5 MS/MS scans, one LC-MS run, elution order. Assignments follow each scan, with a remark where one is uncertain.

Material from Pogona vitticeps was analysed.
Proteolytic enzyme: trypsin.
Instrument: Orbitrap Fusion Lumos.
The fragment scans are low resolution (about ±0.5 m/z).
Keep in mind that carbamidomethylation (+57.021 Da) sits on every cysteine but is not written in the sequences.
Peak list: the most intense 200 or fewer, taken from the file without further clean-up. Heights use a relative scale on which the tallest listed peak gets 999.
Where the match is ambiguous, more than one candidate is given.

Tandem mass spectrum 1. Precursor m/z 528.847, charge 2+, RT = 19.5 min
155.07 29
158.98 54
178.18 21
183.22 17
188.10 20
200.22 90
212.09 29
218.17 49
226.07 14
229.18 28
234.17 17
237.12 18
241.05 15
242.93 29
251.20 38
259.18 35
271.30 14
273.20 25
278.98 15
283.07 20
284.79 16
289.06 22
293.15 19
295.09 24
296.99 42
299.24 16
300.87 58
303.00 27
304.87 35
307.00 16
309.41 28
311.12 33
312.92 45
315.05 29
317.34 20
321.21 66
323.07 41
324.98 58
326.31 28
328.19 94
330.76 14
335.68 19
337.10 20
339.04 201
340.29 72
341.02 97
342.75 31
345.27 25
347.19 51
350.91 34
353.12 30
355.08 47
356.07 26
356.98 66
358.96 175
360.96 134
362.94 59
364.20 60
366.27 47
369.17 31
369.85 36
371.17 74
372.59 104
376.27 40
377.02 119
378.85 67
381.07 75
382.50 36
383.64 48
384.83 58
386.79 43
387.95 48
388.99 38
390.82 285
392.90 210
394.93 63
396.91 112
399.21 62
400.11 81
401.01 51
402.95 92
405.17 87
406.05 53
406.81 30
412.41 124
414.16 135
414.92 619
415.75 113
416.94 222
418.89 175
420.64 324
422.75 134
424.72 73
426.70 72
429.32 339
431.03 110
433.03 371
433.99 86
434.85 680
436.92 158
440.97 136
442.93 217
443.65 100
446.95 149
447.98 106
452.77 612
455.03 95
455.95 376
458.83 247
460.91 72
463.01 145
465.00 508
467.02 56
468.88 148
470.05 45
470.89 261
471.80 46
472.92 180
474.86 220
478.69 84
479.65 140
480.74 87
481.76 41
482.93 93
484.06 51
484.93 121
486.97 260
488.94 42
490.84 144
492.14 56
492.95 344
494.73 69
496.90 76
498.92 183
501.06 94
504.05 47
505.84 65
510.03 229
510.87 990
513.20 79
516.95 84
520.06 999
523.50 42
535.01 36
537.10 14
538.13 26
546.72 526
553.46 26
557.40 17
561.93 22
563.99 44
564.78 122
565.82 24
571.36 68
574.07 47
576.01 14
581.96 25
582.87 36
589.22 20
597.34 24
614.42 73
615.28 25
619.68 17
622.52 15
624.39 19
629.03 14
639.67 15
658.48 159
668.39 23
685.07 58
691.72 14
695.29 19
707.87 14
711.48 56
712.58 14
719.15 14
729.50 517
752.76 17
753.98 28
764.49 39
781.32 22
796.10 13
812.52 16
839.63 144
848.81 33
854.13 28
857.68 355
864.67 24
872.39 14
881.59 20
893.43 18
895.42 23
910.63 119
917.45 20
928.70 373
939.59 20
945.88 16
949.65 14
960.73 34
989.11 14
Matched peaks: none
Interpretation: no reliable match

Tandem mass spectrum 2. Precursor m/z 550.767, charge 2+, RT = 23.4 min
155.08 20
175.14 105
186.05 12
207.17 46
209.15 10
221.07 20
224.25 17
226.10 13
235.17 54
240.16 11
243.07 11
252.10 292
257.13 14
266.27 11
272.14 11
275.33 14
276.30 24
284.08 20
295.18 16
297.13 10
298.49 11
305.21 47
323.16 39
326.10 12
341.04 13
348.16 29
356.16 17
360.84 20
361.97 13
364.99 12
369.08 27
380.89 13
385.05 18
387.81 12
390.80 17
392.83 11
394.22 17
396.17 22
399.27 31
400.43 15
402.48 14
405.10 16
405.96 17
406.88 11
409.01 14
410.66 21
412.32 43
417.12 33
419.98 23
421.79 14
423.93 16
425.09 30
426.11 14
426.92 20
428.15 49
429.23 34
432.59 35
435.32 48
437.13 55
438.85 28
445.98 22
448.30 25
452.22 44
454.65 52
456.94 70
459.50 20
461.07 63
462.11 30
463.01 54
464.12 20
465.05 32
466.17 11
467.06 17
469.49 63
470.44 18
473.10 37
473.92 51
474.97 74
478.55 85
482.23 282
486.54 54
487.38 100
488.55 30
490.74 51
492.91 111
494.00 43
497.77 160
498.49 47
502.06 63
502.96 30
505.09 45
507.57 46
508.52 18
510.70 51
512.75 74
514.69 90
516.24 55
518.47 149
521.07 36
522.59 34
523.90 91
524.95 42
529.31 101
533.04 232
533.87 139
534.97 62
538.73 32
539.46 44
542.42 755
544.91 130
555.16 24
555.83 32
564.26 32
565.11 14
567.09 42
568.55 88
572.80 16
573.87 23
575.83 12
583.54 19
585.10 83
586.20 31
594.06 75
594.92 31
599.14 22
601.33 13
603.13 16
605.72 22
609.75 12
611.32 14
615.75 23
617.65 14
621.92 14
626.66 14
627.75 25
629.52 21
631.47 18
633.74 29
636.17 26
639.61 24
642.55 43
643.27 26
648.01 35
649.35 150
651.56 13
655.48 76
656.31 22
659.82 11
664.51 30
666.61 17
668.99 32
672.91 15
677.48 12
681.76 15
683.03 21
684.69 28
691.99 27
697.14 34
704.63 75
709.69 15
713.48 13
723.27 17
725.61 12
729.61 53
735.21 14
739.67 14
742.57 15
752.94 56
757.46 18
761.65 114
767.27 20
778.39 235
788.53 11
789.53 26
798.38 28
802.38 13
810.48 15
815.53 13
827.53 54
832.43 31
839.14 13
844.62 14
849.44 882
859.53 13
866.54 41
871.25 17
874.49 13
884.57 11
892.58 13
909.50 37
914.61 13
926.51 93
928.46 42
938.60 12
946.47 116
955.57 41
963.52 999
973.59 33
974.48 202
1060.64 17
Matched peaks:
175.14 y1
235.17 b2-NH3
252.10 b2
305.21 b3-H2O
323.16 b3
399.27 y3-H2O
452.22 b4
482.23 y8^2
649.35 y5
778.39 y6
798.38 b7
832.43 y7-NH3
849.44 y7
926.51 b8
946.47 y8-NH3
963.52 y8
Interpretation: HNAETMNKR [fairly high]

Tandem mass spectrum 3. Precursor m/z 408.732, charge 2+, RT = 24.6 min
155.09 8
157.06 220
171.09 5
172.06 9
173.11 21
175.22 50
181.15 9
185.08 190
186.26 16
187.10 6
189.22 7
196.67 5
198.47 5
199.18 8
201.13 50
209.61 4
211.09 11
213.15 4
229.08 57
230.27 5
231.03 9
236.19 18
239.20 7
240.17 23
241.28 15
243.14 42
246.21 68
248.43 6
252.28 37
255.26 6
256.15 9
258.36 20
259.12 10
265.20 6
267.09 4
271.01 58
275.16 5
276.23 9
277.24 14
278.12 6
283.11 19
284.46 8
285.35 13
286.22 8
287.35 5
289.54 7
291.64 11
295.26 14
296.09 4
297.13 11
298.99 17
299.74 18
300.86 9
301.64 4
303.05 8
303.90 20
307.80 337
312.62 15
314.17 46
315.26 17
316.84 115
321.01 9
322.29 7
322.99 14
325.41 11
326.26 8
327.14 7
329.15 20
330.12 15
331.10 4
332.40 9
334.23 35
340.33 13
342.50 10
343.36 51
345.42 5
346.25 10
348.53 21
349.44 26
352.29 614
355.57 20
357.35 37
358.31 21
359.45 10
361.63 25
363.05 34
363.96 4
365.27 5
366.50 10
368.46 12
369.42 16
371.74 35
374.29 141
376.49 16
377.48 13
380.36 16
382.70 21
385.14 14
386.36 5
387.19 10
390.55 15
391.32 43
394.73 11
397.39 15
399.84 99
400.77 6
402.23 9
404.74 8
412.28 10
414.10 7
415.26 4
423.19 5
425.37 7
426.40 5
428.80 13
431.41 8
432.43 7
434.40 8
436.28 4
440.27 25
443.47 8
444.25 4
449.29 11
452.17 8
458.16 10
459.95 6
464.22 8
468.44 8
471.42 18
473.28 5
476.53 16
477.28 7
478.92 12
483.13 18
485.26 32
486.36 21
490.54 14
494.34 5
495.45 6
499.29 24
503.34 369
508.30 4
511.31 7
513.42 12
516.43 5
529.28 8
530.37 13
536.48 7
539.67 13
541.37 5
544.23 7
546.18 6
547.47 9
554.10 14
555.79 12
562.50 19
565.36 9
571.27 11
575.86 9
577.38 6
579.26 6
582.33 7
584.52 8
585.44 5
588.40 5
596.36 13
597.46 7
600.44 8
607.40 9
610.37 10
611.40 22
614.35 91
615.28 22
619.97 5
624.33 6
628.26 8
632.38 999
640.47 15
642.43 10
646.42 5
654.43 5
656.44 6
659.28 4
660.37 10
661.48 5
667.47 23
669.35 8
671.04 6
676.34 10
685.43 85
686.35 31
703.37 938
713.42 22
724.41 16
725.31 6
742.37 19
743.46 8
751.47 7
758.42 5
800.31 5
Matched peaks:
157.06 y1-H2O or a2
175.22 y1
185.08 b2
229.08 y2-NH3
246.21 y2
252.28 y4^2
307.80 y5-H2O^2
314.17 b3
316.84 y5^2
352.29 y6^2
357.35 y3-NH3
374.29 y3
399.84 precursor-H2O^2
485.26 y4-H2O
503.34 y4
614.35 y5-H2O or a6
632.38 y5
685.43 y6-H2O
703.37 y6
Interpretation: LAEEKAR [fairly high]

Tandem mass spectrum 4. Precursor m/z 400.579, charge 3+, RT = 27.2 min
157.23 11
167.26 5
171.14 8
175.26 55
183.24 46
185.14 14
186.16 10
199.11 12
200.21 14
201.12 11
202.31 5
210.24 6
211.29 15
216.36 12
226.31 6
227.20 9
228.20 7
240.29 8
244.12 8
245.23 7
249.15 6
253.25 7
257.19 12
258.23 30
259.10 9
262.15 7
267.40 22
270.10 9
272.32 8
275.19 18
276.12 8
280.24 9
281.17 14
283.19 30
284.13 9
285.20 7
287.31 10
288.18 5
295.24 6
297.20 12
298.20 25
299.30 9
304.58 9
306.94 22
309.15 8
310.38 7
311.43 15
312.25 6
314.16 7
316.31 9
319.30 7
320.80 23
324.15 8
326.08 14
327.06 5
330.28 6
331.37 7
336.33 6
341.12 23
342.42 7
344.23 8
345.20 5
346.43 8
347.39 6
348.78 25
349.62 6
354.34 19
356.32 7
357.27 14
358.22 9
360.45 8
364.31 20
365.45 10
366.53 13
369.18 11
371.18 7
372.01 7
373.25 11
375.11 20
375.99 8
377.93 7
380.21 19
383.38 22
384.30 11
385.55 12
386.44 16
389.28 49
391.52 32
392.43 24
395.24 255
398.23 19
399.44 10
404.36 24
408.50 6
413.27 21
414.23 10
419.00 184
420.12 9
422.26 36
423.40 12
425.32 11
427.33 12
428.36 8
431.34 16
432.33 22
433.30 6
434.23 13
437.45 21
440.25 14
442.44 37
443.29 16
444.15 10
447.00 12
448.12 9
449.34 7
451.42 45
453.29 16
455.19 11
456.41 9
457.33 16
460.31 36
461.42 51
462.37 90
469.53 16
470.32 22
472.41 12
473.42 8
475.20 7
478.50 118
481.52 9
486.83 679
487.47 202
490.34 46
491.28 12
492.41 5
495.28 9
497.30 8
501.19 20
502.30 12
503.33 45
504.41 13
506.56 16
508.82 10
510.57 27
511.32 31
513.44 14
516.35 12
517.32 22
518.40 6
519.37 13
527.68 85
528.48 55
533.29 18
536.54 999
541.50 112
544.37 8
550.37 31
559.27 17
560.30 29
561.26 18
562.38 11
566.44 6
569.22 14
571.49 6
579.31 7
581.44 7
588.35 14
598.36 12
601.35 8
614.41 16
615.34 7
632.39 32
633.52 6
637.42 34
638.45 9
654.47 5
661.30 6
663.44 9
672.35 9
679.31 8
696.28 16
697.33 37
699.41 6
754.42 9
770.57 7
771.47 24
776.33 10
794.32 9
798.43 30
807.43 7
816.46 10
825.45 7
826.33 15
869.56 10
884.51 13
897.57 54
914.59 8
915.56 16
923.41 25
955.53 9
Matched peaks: none
Interpretation: no peptide assigned

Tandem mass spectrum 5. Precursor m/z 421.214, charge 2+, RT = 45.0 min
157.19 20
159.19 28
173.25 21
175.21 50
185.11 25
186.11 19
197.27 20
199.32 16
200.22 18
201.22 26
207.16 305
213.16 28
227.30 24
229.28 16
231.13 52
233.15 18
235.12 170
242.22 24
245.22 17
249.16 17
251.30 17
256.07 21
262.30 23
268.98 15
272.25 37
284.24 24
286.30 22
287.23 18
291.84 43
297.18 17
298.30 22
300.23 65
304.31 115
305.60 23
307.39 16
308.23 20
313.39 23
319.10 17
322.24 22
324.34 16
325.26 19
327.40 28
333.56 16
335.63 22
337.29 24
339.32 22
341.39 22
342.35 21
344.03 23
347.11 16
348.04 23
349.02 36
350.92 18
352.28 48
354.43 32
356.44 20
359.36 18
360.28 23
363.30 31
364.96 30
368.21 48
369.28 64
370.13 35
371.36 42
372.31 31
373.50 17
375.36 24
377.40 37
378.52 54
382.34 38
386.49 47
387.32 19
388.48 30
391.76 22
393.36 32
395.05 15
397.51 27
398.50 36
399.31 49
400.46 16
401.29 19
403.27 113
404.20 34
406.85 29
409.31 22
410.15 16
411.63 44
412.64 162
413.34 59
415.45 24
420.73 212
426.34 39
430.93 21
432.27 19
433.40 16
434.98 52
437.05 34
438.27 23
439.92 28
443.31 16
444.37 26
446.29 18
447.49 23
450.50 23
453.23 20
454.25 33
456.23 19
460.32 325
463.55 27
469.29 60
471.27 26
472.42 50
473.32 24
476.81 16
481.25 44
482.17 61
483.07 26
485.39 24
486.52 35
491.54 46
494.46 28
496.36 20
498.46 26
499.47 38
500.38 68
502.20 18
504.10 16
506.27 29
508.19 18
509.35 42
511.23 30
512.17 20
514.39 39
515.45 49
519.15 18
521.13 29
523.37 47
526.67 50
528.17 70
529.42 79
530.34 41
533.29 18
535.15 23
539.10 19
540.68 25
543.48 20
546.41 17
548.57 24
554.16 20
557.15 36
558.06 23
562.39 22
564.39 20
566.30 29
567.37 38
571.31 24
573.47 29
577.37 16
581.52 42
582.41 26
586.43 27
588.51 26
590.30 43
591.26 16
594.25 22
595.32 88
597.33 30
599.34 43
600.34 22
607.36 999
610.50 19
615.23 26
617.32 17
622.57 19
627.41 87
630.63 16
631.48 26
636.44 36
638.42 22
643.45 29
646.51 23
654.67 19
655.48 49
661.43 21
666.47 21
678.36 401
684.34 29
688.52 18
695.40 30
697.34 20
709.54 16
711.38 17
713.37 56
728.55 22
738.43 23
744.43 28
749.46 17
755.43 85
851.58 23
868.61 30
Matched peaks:
175.21 y1
207.16 a2
235.12 b2
304.31 y2 or y5^2
403.27 y3
404.20 y3 M+1
460.32 y4
607.36 y5
678.36 y6
Interpretation: YAFGVER [fairly high]